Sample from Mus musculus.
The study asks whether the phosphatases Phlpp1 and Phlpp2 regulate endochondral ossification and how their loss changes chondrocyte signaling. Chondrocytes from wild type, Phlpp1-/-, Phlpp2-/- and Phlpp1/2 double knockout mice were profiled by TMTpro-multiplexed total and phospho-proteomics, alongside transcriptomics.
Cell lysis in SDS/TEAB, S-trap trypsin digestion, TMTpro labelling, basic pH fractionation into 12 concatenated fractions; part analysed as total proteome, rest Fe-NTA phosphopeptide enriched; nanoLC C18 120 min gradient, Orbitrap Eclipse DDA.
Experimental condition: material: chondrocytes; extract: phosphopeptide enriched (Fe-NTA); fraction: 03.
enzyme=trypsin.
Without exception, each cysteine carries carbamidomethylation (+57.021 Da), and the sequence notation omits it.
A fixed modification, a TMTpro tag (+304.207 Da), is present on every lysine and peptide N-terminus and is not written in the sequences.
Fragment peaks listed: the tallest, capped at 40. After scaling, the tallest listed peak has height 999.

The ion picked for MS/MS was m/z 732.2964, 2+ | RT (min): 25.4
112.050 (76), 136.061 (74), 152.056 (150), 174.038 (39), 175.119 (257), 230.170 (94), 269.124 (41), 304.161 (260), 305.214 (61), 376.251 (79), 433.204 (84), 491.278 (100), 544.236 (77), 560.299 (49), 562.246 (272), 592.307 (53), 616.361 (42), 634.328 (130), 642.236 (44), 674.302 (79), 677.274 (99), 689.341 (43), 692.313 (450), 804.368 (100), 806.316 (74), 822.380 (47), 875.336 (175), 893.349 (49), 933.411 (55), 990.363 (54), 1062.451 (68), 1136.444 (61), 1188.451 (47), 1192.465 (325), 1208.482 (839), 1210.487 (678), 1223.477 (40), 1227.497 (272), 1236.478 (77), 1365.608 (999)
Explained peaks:
175.119  y1
304.161  y2
305.214  whole tag
376.251  b1
433.204  y3
491.278  b2
544.236  y4-H2O
560.299  b3-H3PO4
562.246  y4
677.274  y5
689.341  b4-H3PO4
804.368  b5-H3PO4
806.316  y6
875.336  y7-H3PO4
933.411  b6-H3PO4
990.363  y8-H3PO4
1062.451  b7-H3PO4
Suggested sequence: ADS[+79.9663]EDEEER 0.99
Modified residues: phosphorylation on S3
Molecular formula: C48[13C]7H88N13[15N]2O29P
Precursor mass error: -0.2 ppm
Matched intensity: 29%
From protein: Polycomb group RING finger protein 6 (Pcgf6, Q99NA9)
Location: 116-124
Taxon: Mus musculus